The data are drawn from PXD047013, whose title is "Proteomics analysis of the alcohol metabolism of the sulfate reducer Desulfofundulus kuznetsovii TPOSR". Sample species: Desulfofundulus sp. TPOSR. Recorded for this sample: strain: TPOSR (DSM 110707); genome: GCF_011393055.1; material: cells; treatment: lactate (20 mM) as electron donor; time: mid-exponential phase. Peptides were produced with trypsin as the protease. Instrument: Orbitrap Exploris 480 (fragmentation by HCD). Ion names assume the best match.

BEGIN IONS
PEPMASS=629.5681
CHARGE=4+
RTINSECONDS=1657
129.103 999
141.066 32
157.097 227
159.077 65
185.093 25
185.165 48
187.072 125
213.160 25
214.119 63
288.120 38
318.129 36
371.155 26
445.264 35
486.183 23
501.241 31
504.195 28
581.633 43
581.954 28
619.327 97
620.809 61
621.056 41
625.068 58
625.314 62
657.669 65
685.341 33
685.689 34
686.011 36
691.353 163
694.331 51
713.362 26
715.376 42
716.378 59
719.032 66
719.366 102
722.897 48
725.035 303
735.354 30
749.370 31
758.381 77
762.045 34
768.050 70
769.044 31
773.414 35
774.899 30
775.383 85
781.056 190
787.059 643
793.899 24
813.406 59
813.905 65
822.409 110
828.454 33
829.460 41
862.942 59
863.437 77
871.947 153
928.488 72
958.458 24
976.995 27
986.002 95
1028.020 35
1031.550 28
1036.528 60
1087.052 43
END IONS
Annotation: 445.264: y4, 694.331: y11^2, 758.381: y12^2 +K, 822.409: y13^2 +Q, 871.947: y14^2 +V, 581.633: y14^3, 928.488: y15^2 +I, 619.327: y15^3, 986.002: y16^2 +D, 657.669: y16^3, 1036.528: y17^2 +T, 691.353: y17^3, 1087.052: y18^2 +T, 725.035: y18^3, 768.050: y19^3 +E, 787.059: y20^3 +G, 157.097: b2 +GV, 214.119: b3 +G, 762.045: b20^3, 781.056: b21^3 +G, 749.370: y12-18^2, 813.406: y13-18^2, 813.905: y13-17^2, 862.942: y14-18^2, 863.437: y14-17^2, 976.995: y16-18^2, 1028.020: y17-17^2, 620.809: b12-17^2, 129.103: a2, 625.068: precursor-18^4, 625.314: precursor-17^4, 159.077: int(GE-28), 185.165: int(IV-28), 187.072: int(GE), 213.160: int(IV), 288.120: int(GET), 318.129: int(TTD)
Peptide: GVGETTDIVQKEMYTFRDRGGR (0.99)
Formula: C106H171N33O36S
Error: +5.9 ppm
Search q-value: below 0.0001
Source protein: Histidine--tRNA ligase (hisS, A0A1M6IEE6)
Residues: 53-74